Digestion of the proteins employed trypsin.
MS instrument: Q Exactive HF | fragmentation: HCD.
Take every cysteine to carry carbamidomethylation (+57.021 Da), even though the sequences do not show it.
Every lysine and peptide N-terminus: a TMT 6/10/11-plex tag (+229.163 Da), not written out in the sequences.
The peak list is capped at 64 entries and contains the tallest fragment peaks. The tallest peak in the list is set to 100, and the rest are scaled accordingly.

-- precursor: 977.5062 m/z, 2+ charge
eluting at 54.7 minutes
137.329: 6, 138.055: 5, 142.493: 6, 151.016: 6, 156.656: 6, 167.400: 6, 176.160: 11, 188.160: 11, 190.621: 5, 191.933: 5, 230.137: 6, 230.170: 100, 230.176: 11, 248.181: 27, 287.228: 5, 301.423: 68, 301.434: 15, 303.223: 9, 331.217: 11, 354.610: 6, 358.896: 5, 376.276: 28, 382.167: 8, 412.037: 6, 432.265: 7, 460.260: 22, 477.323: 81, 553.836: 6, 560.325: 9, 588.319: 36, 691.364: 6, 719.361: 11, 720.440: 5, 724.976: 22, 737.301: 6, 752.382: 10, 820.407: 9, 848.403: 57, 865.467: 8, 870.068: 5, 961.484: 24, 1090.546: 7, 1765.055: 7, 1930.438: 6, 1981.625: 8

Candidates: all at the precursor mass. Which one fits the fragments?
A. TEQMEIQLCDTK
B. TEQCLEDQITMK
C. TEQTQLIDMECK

A

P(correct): 0.99
Ion assignments:
  230.170 whole tag
  477.323 y2
  848.403 b5
  588.319 b3
  376.276 y1
  961.484 b6
  460.260 b2
  331.217 b1
  719.361 b4
  752.382 y4
  560.325 a3
  303.223 a1
  820.407 a5
  865.467 y5
  432.265 a2
  691.364 a4